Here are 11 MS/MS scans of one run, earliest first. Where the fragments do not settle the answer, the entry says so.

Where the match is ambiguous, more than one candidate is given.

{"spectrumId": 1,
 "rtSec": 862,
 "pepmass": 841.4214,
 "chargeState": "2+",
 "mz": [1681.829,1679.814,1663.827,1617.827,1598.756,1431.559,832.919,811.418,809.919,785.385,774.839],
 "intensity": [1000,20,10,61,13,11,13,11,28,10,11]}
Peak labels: nothing assigned
Best hit: not identified
Measured neutral mass: 1680.828 Da

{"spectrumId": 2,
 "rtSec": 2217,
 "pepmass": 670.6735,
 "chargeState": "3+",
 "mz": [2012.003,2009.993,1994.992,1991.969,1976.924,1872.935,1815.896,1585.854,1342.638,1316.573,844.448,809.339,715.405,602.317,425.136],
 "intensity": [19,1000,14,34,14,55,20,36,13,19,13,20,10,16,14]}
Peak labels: 602.317 y5, 715.405 y6 +I, 844.448 y7 +E, 1585.854 y13, 1815.896 y15 +DD, 1872.935 y16 +G, 425.136 b4, 809.339 b7 +LRN(deam)
Best hit: HGDDLRN(deam)TKQEIAEINR (prob. 0.75); alternatively HGDDLR(cit)NTKQEIAEINR (prob. 0.10); alternatively other (prob. 0.15)
Positional isomers that this scan does not fully resolve.
Measured neutral mass: 2008.999 Da

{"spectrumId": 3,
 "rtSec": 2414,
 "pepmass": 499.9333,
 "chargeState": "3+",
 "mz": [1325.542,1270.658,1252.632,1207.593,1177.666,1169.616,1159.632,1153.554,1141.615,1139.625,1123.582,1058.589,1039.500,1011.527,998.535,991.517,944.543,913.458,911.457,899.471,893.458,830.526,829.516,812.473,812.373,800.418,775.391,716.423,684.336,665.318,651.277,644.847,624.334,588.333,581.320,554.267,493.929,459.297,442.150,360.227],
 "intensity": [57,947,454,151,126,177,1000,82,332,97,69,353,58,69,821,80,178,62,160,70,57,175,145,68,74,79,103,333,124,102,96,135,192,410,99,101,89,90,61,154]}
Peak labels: 360.227 y3 +VNK, 459.297 y4 +V, 588.333 y5 +E, 716.423 y6 +K, 829.516 y7 +L, 944.543 y8 +D, 1058.589 y9 +N, 1159.632 y10 +T, 554.267 b5, 1039.500 b9, 812.473 y7-NH3, 1141.615 y10-H2O, 1270.658 y11-NH3, 651.277 b6-H2O, 493.929 precursor-H2O^3+
Best hit: (pyro)-EVQTNDLKEVVNK (prob. 0.65); alternatively other (prob. 0.35)
Measured neutral mass: 1496.778 Da

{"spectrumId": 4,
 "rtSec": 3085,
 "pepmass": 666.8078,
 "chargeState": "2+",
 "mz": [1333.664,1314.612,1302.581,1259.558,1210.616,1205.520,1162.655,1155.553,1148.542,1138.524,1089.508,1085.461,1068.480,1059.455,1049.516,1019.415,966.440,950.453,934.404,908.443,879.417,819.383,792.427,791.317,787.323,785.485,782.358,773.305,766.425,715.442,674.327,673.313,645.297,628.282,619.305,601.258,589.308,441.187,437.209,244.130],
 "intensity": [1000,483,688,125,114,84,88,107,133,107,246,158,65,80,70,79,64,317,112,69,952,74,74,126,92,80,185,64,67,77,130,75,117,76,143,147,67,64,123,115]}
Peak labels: 1089.508 y8, 244.130 b2 +KD, 791.317 b6, 1085.461 b8 +FF, 773.305 b6-H2O
Best hit: KDAEEW(diox)FFTK (prob. 0.25); alternatively other (prob. 0.75)
Measured neutral mass: 1331.601 Da

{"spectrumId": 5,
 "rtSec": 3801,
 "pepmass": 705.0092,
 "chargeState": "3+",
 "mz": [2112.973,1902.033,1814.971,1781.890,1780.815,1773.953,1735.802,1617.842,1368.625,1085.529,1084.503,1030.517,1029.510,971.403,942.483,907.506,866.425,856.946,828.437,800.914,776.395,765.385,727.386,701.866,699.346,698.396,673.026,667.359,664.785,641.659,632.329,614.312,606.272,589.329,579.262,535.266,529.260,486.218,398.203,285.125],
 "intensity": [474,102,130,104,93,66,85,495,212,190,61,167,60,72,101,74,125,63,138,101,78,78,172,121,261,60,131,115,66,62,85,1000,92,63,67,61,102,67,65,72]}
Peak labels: 614.312 y6, 727.386 y7 +L, 828.437 y8 +T, 942.483 y9 +N, 1029.510 y10 +S, 701.866 y13^2+ +PYI, 1617.842 y15 +SK, 486.218 b8^2+, 1084.503 b9 +I, 800.914 y15-NH3^2+, 1814.971 y17-NH3, 907.506 y17-H2O^2+, 285.125 b3-H3PO4, 398.203 b4-H3PO4, 1368.625 b12-H2O, 1780.815 b16-H2O, 699.346 precursor-NH3^3+
Best hit: S(ph)NTISKPYISNTLPSDAPK (prob. 0.50); alternatively SNTIS(ph)KPYISNTLPSDAPK (prob. 0.30); alternatively SNT(ph)ISKPYISNTLPSDAPK (prob. 0.15)
Positional isomers that this scan does not fully resolve.
Source protein: Cordon-bleu protein-like 1 (COBLL1, Q53SF7)
Measured neutral mass: 2112.006 Da

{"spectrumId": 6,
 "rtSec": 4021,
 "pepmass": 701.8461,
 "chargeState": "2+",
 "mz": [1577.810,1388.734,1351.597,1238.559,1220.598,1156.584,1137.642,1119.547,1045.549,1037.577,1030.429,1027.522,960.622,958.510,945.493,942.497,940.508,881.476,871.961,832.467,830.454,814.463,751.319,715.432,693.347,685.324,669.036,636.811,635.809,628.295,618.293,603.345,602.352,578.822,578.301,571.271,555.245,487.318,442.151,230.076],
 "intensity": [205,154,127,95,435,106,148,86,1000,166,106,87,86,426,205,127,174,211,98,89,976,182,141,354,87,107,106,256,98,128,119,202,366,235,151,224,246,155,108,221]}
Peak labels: 487.318 y4, 602.352 y5 +D, 715.432 y6 +L, 830.454 y7 +D, 958.510 y8 +Q, 1045.549 y9 +S, 230.076 b2 +N(deam)N, 940.508 y8-H2O, 1027.522 y9-H2O, 1156.584 y10-NH3, 578.301 y10-H2O^2+, 635.809 y11-NH3^2+, 1238.559 b11-H2O
Best hit: N(deam)NQSQDLDNLIK (prob. 0.55); alternatively NN(deam)QSQDLDNLIK (prob. 0.40)
Positional isomers that this scan does not fully resolve.
Source protein: Sciellin (SCEL, O95171)
Measured neutral mass: 1401.678 Da

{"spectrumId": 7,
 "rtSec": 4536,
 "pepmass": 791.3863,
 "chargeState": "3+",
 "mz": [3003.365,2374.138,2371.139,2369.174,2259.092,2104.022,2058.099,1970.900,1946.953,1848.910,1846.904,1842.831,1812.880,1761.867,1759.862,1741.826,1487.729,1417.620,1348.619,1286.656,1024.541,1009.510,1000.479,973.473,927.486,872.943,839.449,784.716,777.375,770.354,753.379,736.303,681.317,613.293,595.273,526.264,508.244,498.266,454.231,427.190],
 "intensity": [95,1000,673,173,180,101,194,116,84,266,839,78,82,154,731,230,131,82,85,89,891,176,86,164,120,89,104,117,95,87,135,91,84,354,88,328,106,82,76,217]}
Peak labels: 927.486 y9, 1024.541 y10 +P, 1759.862 y16, 1846.904 y17 +S, 973.473 y18^2+ +V, 2104.022 y20 +SA, 427.190 b6, 526.264 b7 +V, 613.293 b8 +S, 1348.619 b14, 1741.826 y16-H2O, 1000.479 y19-NH3^2+, 508.244 b7-H2O, 595.273 b8-H2O, 498.266 a7
Best hit: GGPGSAVSP(ox)YPTFNPSSDVAALHK (prob. 0.20); alternatively GGPGSAVSPYP(ox)TFNPSSDVAALHK (prob. 0.20); alternatively other (prob. 0.60)
Positional isomers that this scan does not fully resolve.
Measured neutral mass: 2371.137 Da

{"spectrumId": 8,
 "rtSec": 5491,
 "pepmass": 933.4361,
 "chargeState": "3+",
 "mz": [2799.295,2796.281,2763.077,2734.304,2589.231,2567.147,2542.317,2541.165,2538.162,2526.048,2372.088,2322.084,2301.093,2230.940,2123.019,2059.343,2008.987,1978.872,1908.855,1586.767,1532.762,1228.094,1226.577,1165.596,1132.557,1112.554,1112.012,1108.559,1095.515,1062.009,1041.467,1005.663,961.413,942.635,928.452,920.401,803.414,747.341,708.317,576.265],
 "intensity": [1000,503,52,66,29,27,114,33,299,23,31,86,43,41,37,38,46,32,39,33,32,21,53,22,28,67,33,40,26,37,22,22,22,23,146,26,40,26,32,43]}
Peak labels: 1908.855 y16, 1112.012 y20^2+, 2322.084 y21 +V, 2538.162 y23 +SE, 576.265 b5
Best hit: M(ox)ISEVTGGVSDTISYRDFVNM(diox)MLGK (prob. 0.15); alternatively M(ox)ISEVTGGVSDTISYRDFVNMM(diox)LGK (prob. 0.15); alternatively other (prob. 0.70)
Positional isomers that this scan does not fully resolve.
Measured neutral mass: 2797.286 Da

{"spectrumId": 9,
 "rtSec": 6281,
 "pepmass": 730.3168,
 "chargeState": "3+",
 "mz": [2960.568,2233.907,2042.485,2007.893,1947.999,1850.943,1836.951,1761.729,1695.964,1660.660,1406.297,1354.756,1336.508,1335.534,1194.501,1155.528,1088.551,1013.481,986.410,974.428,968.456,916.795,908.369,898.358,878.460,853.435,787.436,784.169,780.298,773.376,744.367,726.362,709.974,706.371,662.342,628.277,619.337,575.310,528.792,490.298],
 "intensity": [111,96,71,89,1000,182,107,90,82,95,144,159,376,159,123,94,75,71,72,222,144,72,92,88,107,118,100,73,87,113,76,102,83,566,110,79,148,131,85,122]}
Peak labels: 490.298 y4, 619.337 y5 +E, 706.371 y6 +S, 853.435 y7 +F, 968.456 y8 +D, 1336.508 b11, 908.369 y15-H2O^2+
Best hit: IEIESFYEGEDFSETLTR + an aluminium ion in place of three protons (+23.958 Da) (site open) (prob. 0.40); alternatively other (prob. 0.60)
Measured neutral mass: 2187.929 Da

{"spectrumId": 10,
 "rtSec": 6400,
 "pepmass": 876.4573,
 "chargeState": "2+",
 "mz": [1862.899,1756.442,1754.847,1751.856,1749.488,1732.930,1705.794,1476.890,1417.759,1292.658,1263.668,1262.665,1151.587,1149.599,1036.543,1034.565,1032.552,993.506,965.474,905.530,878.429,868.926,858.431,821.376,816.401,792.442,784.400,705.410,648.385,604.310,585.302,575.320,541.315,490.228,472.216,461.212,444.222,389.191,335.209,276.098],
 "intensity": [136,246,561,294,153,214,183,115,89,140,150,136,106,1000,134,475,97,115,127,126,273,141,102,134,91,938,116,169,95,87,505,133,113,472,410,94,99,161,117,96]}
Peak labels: 648.385 y6, 705.410 y7 +G, 792.442 y8 +S, 905.530 y9 +I, 1034.565 y10 +E, 1149.599 y11 +D, 1262.665 y12 +I, 276.098 b2 +GW(diox), 490.228 b4 +IT, 472.216 b4-H2O, 585.302 b5-H2O, 1263.668 y12 isotope
Best hit: GW(diox)ITIDEISGSIITSK (prob. 0.85); alternatively other (prob. 0.15)
Molecular formula: C77H126N18O28
Intensity explained: 51%
Source protein: Desmocollin-3 (DSC3, Q14574)
Measured neutral mass: 1750.900 Da

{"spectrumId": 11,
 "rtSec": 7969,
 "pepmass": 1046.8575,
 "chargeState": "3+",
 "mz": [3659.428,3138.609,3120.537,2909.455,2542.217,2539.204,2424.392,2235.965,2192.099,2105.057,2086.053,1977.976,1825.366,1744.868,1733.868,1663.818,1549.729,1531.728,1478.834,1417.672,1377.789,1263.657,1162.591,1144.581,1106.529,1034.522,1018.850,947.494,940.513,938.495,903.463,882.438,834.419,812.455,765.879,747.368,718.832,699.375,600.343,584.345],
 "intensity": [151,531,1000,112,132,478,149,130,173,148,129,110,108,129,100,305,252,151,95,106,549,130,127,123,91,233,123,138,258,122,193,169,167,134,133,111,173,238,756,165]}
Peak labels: nothing assigned
Best hit: unassigned
Measured neutral mass: 3137.551 Da

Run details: Taxonomy: Homo sapiens. Digestion: trypsin. Recorded on timsTOF Pro 2.